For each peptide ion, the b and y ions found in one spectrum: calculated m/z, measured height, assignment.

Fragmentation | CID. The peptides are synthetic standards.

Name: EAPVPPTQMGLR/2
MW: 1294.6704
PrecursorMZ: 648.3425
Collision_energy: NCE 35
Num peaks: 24
201.087 16 b2
288.203 13 y2
298.140 62 b3
345.224 12 y3
353.189 6 y6^2+
397.208 167 b4
401.716 7 y7^2+
450.242 999 y8^2+
476.265 8 y4
494.261 15 b5
548.303 681 y10^2+
591.314 15 b6
604.324 24 y5
692.361 14 b7
705.371 8 y6
802.424 93 y7
820.420 6 b8
899.477 948 y8
951.460 7 b9
998.545 50 y9
1008.482 10 b10
1095.598 62 y10
1121.566 11 b11
1166.635 11 y11

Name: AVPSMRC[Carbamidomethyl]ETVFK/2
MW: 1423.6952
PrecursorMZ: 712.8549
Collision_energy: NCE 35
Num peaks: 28
268.166 1 b3
294.181 82 y2
355.198 2 b4
392.189 1 y6^2+
393.250 16 y3
466.210 1 b8^2+
470.239 2 y7^2+
486.238 2 b5
494.297 56 y4
516.734 19 b9^2+
535.760 5 y8^2+
566.268 21 b10^2+
579.276 4 y9^2+
623.340 6 y5
627.802 999 y10^2+
639.802 8 b11^2+
642.339 11 b6
677.336 18 y11^2+
783.371 9 y6
802.370 5 b7
931.412 61 b8
939.472 8 y7
1032.460 30 b9
1070.512 7 y8
1131.529 151 b10
1157.544 9 y9
1254.597 82 y10
1278.597 73 b11

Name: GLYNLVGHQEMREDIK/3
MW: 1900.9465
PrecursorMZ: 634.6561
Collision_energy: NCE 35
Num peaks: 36
188.116 1 y3^2+
252.637 1 y4^2+
260.197 121 y2
334.176 5 b3
375.224 2 y3
396.208 11 y6^2+
448.219 4 b4
460.729 3 y7^2+
491.759 3 b9^2+
504.266 2 y4
524.758 8 y8^2+
556.280 1 b10^2+
561.303 17 b5
593.288 26 y9^2+
621.798 98 y10^2+
621.800 98 b11^2+
660.367 9 y5
660.372 9 b6
671.333 139 y11^2+
699.851 5 b12^2+
717.393 2 b7
727.875 55 y12^2+
764.372 23 b13^2+
784.896 117 y13^2+
791.408 4 y6
821.886 999 b14^2+
854.452 4 b8
866.428 169 y14^2+
878.428 52 b15^2+
920.451 8 y7
982.510 3 b9
1048.509 2 y8
1111.553 26 b10
1185.568 1 y9
1242.590 2 y10
1242.594 2 b11

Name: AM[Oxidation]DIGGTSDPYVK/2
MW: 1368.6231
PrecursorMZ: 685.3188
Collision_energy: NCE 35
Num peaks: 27
219.080 60 b2
246.181 15 y2
334.107 253 b3
405.206 5 y7^2+
409.245 7 y3
447.191 236 b4
462.227 2 y9^2+
504.212 70 b5
506.297 386 y4
518.769 2 y10^2+
561.234 32 b6
576.283 7 y11^2+
621.324 84 y5
649.800 20 y12^2+
662.281 59 b7
708.356 153 y6
749.313 25 b8
809.404 74 y7
864.340 238 b9
866.425 207 y8
923.447 999 y9
961.393 3 b10
1036.531 116 y10
1124.456 22 b11
1151.558 251 y11
1223.525 105 b12
1298.593 1 y12

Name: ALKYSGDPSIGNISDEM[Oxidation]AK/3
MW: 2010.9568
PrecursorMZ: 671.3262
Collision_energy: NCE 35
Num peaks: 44
218.150 7 y2
282.163 4 b5^2+
313.223 16 b3
365.185 18 y3
368.187 1 b7^2+
405.189 18 y7^2+
416.714 8 b8^2+
460.230 38 b9^2+
462.211 23 y8^2+
476.287 24 b4
490.721 60 y9^2+
494.228 90 y4
516.772 115 b10^2+
545.282 134 b11^2+
547.263 54 y10^2+
563.319 27 b5
602.304 160 b12^2+
609.255 160 y5
620.340 12 b6
639.306 192 y12^2+
658.846 834 b13^2+
696.287 999 y6
702.362 107 b14^2+
725.330 18 y14^2+
735.367 169 b7
759.875 61 b15^2+
768.846 18 y15^2+
809.371 107 y7
824.397 30 b16^2+
832.420 6 b8
850.378 37 y16^2+
897.914 42 b17^2+
914.425 40 y17^2+
919.452 93 b9
923.414 97 y8
933.433 66 b18^2+
970.967 1 y18^2+
980.435 326 y9
1032.536 82 b10
1089.557 36 b11
1093.519 15 y10
1180.551 7 y11
1203.600 19 b12
1316.684 1 b13

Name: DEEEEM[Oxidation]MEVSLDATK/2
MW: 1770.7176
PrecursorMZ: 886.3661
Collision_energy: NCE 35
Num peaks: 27
319.198 55 y3
374.119 41 b3
434.225 229 y4
497.250 73 y9^2+
503.162 96 b4
547.309 172 y5
632.205 100 b5
634.341 999 y6
635.289 153 y11^2+
733.409 238 y7
764.331 172 y13^2+
779.240 108 b6
828.853 157 y14^2+
862.452 245 y8
910.280 92 b7
993.492 118 y9
1039.323 216 b8
1138.391 659 b9
1140.527 294 y10
1225.423 107 b10
1269.570 233 y11
1338.508 91 b11
1398.613 137 y12
1453.535 64 b12
1524.572 62 b13
1527.655 50 y13
1625.619 73 b14

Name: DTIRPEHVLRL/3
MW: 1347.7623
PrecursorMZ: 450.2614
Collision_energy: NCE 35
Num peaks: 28
132.102 5 y1
201.147 5 y3^2+
217.082 110 b2
243.637 15 b4^2+
250.681 11 y4^2+
288.203 54 y2
292.164 1 b5^2+
319.211 263 y5^2+
330.166 7 b3
356.685 20 b6^2+
383.732 14 y6^2+
401.287 688 y3
425.214 975 b7^2+
432.259 142 y7^2+
474.749 177 b8^2+
486.267 82 b4
500.355 740 y4
510.309 579 y8^2+
531.291 7 b9^2+
566.851 999 y9^2+
583.320 9 b5
609.341 18 b10^2+
617.375 61 y10^2+
637.414 70 y5
712.362 256 b6
766.457 6 y6
849.421 79 b7
863.510 24 y7

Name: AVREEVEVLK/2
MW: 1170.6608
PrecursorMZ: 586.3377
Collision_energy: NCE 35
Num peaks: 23
171.113 3 b2
260.197 236 y2
293.153 3 b5^2+
294.192 1 y5^2+
327.214 69 b3
342.687 17 b6^2+
359.265 210 y3
407.209 78 b7^2+
423.234 1 y7^2+
456.257 140 b4
456.743 140 b8^2+
488.308 59 y4
501.285 24 y8^2+
513.285 7 b9^2+
550.819 25 y9^2+
587.376 1 y5
684.367 131 b6
716.419 32 y6
813.410 858 b7
845.461 54 y7
912.479 999 b8
1001.563 7 y8
1025.563 753 b9

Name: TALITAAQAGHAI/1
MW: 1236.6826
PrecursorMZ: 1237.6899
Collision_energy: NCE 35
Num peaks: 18
397.219 8 y4
399.260 3 b4
468.257 34 y5
500.308 3 b5
571.345 17 b6
596.315 30 y6
642.382 28 b7
667.352 66 y7
738.389 29 y8
770.441 36 b8
839.437 70 y9
841.478 82 b9
898.499 42 b10
952.521 31 y10
1035.558 559 b11
1065.605 36 y11
1106.595 999 b12
1136.642 5 y12

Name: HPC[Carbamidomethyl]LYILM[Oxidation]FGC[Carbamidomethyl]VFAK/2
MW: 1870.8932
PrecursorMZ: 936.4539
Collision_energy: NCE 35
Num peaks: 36
365.218 46 y3
395.150 4 b3
449.236 8 b7^2+
464.287 21 y4
488.225 10 y8^2+
508.234 24 b4
522.754 18 b8^2+
596.288 9 b9^2+
601.309 31 y10^2+
624.317 55 y5
624.799 55 b10^2+
671.297 68 b5
681.339 80 y6
704.814 16 b11^2+
739.383 1 y12^2+
754.348 47 b12^2+
784.381 77 b6
819.398 42 y13^2+
827.883 76 b13^2+
828.407 149 y7
867.924 999 y14^2+
897.465 106 b7
975.443 79 y8
1044.500 39 b8
1088.527 151 y9
1191.569 54 b9
1201.611 105 y10
1248.590 25 b10
1364.674 85 y11
1408.621 17 b11
1477.758 194 y12
1507.689 39 b12
1637.789 377 y13
1654.758 19 b13
1725.795 24 b14
1734.842 23 y14

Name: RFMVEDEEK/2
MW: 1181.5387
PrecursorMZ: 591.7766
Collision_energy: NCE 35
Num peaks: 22
267.646 1 b4^2+
276.155 230 y2
304.177 14 b2
325.137 3 y5^2+
332.168 1 b5^2+
389.681 3 b6^2+
405.198 157 y3
435.217 44 b3
440.192 4 y7^2+
454.203 12 b7^2+
513.726 1 y8^2+
518.724 15 b8^2+
520.225 189 y4
534.286 143 b4
649.268 46 y5
663.328 318 b5
748.336 33 y6
778.355 957 b6
879.376 87 y7
907.398 999 b7
1026.445 66 y8
1036.440 603 b8

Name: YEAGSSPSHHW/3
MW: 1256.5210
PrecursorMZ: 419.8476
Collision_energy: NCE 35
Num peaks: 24
205.097 12 y1
240.111 3 y3^2+
283.627 1 y4^2+
293.113 240 b2
332.154 69 y5^2+
342.156 6 y2
364.150 28 b3
375.670 24 y6^2+
447.696 99 y8^2+
479.215 7 y3
483.215 999 y9^2+
508.204 2 b5
527.223 12 b10^2+
547.736 107 y10^2+
566.247 10 y4
595.236 4 b6
663.300 42 y5
692.289 1 b7
750.332 6 y6
779.321 4 b8
837.364 2 y7
894.385 1 y8
916.380 1 b9
965.422 1 y9